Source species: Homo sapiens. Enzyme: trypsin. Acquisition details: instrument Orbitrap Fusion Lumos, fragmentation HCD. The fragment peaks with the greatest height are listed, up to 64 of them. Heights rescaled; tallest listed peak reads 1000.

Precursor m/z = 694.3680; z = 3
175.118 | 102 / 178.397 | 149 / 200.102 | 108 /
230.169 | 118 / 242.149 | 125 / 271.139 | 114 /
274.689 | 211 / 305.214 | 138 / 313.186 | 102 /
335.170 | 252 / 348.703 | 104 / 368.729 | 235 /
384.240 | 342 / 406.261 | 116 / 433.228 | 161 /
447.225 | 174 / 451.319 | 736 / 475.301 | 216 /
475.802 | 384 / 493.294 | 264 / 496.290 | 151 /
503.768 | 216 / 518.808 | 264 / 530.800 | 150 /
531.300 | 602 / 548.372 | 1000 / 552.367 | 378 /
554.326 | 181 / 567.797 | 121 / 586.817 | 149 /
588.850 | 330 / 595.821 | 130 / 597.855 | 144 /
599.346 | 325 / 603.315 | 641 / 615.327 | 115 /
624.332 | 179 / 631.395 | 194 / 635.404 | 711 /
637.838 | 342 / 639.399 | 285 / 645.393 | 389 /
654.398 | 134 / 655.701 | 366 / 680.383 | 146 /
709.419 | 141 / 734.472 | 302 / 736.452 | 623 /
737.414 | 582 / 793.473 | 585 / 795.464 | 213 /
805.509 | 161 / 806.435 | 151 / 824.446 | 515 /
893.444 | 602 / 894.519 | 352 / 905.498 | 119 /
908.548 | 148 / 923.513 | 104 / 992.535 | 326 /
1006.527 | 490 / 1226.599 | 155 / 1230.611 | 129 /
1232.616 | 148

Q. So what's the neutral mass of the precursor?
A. Result 2080.082 Da; calc: (m/z − 1.00728) × 3.

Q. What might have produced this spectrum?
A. (+304.21)-TSPFSVS(+79.97)PTGPSTK(+304.21)
Estimated probability: 99%
Runners-up: none

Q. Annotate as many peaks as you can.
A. {"305.21": "whole tag", "368.73": "y4^2", "406.26": "b1", "451.32": "y1", "493.29": "b2", "496.29": "y7^2", "530.80": "y8-98^2", "552.37": "y2", "639.40": "y3", "709.42": "a4", "736.45": "y4", "737.41": "b4", "793.47": "y5", "806.44": "b5-18", "824.45": "b5", "894.52": "y6", "905.50": "b6-18", "923.51": "b6", "992.54": "b7-98"}